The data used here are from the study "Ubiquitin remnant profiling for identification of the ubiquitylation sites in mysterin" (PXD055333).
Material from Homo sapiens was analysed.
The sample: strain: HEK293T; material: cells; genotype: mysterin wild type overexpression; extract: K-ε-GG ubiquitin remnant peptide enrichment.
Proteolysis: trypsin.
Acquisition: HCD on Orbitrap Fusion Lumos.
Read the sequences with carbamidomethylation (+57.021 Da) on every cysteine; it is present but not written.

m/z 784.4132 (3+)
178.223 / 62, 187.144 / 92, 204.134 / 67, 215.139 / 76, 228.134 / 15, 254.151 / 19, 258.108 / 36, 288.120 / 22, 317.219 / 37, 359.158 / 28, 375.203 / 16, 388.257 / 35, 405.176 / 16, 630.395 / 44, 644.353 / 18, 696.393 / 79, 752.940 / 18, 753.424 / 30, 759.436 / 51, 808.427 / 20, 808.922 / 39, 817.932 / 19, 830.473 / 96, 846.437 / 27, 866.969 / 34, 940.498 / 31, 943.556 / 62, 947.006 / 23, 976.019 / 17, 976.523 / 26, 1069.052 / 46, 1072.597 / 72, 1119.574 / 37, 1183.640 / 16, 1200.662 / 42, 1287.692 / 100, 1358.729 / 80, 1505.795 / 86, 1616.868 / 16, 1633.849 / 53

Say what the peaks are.
y2 +GK 204.134, y3 +L 317.219, y4 +A 388.257, y5 +K(+114.04) 630.395, y6 +E 759.436, y7 +A 830.473, y8 +L 943.556, y9 +E 1072.597, y10 +Q 1200.662, y11 +S 1287.692, y11++ 644.353, y12 +A 1358.729, y13 +F 1505.795, y14 +Q 1633.849, y15++ +V 866.969, y16++ +F 940.498, y17++ +A 976.019, y19++ +GE 1069.052, y20++ +T 1119.574, b2 +IT 215.139, b8 846.437, y10-NH3 1183.640, y14-H2O++ 808.427, y14-NH3++ 808.922, b3-H2O 254.151, a2 187.144, int VQ 228.134, int QE 258.108, int TGE 288.120, int TGEA 359.158, int FVQ 375.203, int GEAF 405.176, y17++ iso1 976.523

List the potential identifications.
ITGEAFVQFASQELAEK(+114.04)ALGK, confident

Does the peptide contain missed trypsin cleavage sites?
Zero missed sites.

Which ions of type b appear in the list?
b2 and b8.

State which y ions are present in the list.
y2, y3, y4, y5, y6, y7, y8, y9, y10, y11, y12, y13, y14, y15, y16, y17, y19 and y20.

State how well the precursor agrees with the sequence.
The error is +0.4 ppm, given a calculated m/z of 784.4129.